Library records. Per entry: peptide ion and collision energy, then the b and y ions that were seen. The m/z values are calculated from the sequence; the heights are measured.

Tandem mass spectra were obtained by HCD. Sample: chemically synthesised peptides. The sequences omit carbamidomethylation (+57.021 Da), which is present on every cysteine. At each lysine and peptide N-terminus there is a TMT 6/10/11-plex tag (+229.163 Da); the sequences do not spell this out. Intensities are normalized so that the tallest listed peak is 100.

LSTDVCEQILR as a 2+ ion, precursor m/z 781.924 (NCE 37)
175.119	74	y1
288.203	12	y2
343.254	53	b1
401.287	9	y3
430.286	19	b2
529.346	36	y4
531.334	10	b3
646.361	100	b4
658.388	9	y5
745.429	52	b5
818.419	12	y6
905.460	29	b6
917.487	75	y7
1032.514	11	y8
1034.503	36	b7
1133.562	14	y9
1162.561	38	b8
1220.594	55	y10
1275.645	9	b9
1388.729	16	b10

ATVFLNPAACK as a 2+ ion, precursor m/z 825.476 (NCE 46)
301.207	59	b1
376.276	29	y1
402.255	100	b2
501.323	70	b3
536.306	23	y2
607.344	16	y3
648.392	50	b4
678.381	6	y4
761.476	15	b5
775.433	22	y5
875.519	11	b6
889.476	3	y6

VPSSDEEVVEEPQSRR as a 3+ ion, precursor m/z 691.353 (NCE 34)
175.119	20	y1
322.185	52	y5++
329.239	67	b1
386.707	31	y6++
418.252	1	y3
451.228	4	y7++
500.762	4	y8++
513.323	3	b3
550.296	22	y9++
600.355	4	b4
614.818	11	y10++
643.363	14	y5
679.339	49	y11++
715.382	24	b5
736.852	2	y12++
772.406	5	y6
823.884	4	y14++
844.425	15	b6
872.411	100	y15++
901.449	4	y7
949.471	8	b15++
973.468	26	b7
1000.517	3	y8
1072.536	11	b8
1171.604	2	b9
1300.647	4	b10
1429.690	3	b11

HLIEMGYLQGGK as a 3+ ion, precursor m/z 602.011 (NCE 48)
184.118	2	b1++
188.642	1	y1++
217.152	4	y2++
240.660	5	b2++
245.663	1	y3++
297.202	5	b3++
361.724	20	b4++
366.234	3	y5++
367.229	100	b1
376.276	19	y1
427.244	2	b5++
433.297	21	y2
455.755	3	b6++
480.313	90	b2
490.319	59	y3
593.397	32	b3
618.377	17	y4
722.440	39	b4
731.461	3	y5
853.480	9	b5
910.502	16	b6

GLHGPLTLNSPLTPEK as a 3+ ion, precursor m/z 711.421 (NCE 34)
269.171	2	b3++
297.682	8	b4++
301.689	13	y3++
346.208	6	b5++
352.213	8	y4++
376.276	16	y1
400.276	4	b2
402.750	15	b6++
453.274	15	b7++
457.281	6	y6++
505.318	6	y2
509.816	9	b8++
537.335	20	b3
566.837	21	b9++
594.356	14	b4
602.371	100	y3
610.353	27	b10++
658.880	6	b11++
703.419	28	y4
715.422	6	b12++
765.946	2	b13++
804.493	6	b6
816.503	9	y5
905.541	3	b7
913.556	31	y6
1000.588	10	y7
1018.625	6	b8
1114.631	6	y8
1132.668	8	b9
1219.700	6	b10
1227.715	1	y9

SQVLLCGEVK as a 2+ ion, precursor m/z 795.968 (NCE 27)
317.202	36	b1
376.276	100	y1
445.261	53	b2
475.344	54	y2
544.329	72	b3
604.387	8	y3
637.871	3	y9++
657.413	79	b4
661.408	45	y4
770.497	73	b5
821.439	74	y5
930.528	23	b6
934.523	42	y6
987.549	6	b7
1047.607	34	y7
1116.592	22	b8
1146.675	12	y8
1215.661	18	b9
1274.734	9	y9

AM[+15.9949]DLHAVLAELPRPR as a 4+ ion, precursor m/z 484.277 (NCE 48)
175.119	33	y1
263.166	30	y4++
272.172	63	y2
301.207	59	b1
319.708	52	y5++
407.210	37	b5++
419.748	19	y7++
420.251	15	y11+++
428.273	7	y3
442.729	19	b6++
448.243	15	b2
476.290	37	y8++
525.326	44	y4
525.825	26	y9++
561.343	37	y10++
563.270	100	b3
629.873	4	y11++
638.410	19	y5
676.354	30	b4
767.452	11	y6
838.489	26	y7
951.573	11	y8

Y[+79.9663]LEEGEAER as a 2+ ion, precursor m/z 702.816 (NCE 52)
175.119	100	y1
304.162	8	y2
375.199	22	y3
473.200	55	b1
504.241	3	y4
561.263	14	y5
586.284	20	b2
690.305	4	y6
715.327	20	b3
819.348	1	y7
844.369	6	b4
901.391	6	b5
932.432	2	y8

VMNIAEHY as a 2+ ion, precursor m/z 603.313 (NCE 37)
182.081	3	y1
319.140	47	y2
329.239	15	b1
448.183	5	y3
460.279	15	b2
512.776	11	b7++
519.220	3	y4
574.322	77	b3
687.406	62	b4
758.443	74	b5
877.387	2	y7
887.486	100	b6

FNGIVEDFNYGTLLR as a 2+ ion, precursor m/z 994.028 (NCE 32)
175.119	44	y1
377.239	44	b1
491.282	33	b2
548.303	33	b3
661.387	56	b4
760.456	33	b5
889.498	22	b6
983.531	100	y8
1004.525	78	b7
1098.558	22	y9
1227.600	22	y10
1265.636	22	b9
1326.669	44	y11
1496.774	22	y13
1610.817	22	y14